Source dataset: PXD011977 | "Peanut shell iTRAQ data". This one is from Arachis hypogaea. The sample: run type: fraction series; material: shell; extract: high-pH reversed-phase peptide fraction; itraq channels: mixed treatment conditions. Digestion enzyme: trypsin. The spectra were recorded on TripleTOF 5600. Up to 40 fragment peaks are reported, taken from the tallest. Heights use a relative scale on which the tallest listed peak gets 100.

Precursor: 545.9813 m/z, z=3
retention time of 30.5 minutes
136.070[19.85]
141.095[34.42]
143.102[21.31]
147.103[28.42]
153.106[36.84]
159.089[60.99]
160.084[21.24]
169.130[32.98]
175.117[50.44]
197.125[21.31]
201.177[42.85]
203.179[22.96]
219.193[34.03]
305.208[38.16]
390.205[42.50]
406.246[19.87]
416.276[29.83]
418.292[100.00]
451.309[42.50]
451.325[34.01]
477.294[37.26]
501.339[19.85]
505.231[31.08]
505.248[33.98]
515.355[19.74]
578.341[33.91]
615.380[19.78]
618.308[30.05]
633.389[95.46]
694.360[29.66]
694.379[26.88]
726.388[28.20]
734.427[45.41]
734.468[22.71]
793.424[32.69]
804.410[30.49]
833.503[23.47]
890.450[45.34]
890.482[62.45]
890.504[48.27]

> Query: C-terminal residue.
Arginine, symbol R.

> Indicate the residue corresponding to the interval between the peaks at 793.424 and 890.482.
The gap equals 97.058 and corresponds to proline (P), which has a residue mass of 97.053.

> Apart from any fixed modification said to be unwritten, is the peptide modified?
Yes. Modification list: an iTRAQ 8-plex tag on the N-terminus.

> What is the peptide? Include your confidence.
[iTRAQ8plex]-ITNLPVYDQIR
Confidence: 99%

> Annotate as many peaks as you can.
175.117 y1+, 418.292 b1+, 501.339 b2-H2O+, 615.380 b3-H2O+, 633.389 b3+, 694.360 y5+, 793.424 y6+, 890.482 y7+

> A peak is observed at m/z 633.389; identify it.
m/z 633.389 is assigned as b3+, that is, the first 3 residues (ITN), charge 1+.